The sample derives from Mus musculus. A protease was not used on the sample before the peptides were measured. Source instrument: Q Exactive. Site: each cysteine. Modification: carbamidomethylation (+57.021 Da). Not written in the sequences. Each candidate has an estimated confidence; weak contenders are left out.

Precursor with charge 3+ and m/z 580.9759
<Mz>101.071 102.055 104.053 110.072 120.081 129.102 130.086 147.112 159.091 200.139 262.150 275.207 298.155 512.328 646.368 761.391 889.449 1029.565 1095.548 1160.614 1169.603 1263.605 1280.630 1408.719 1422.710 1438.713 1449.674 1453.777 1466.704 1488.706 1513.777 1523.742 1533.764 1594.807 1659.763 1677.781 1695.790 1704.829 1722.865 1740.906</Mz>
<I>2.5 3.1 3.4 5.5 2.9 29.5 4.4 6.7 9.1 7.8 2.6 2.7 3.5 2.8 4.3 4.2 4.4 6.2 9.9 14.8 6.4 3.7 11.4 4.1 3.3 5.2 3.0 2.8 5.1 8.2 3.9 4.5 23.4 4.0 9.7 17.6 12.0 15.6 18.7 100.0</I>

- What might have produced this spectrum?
  NIRKPNEGADGQWKK (firm)

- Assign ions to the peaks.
  101.071 is Q immonium | 102.055 is E immonium | 129.102 is y1-18 | 130.086 is y1-17 | 147.112 is y1 | 159.091 is W immonium | 200.139 is a2 | 275.207 is y2 | 512.328 is b4 | 646.368 is y5 | 761.391 is y6 | 889.449 is y8 | 1095.548 is b10 | 1263.605 is b12-17 | 1280.630 is b12 | 1438.713 is a13 | 1449.674 is b13-17 | 1466.704 is b13 | 1513.777 is y13 | 1594.807 is b14 | 1740.906 is parent

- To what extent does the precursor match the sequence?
  Taking 580.9762 as the calculated m/z, the error equals -0.5 ppm.

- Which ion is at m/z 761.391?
  Identity of m/z 761.391: y6 - the last 6 residues (DGQWKK), charge 1+.

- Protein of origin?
  SERPINE1 mRNA-binding protein 1 (Serbp1, Q9CY58), residues 306 to 320.

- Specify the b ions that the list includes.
  b4, b10, b12, b13 and b14.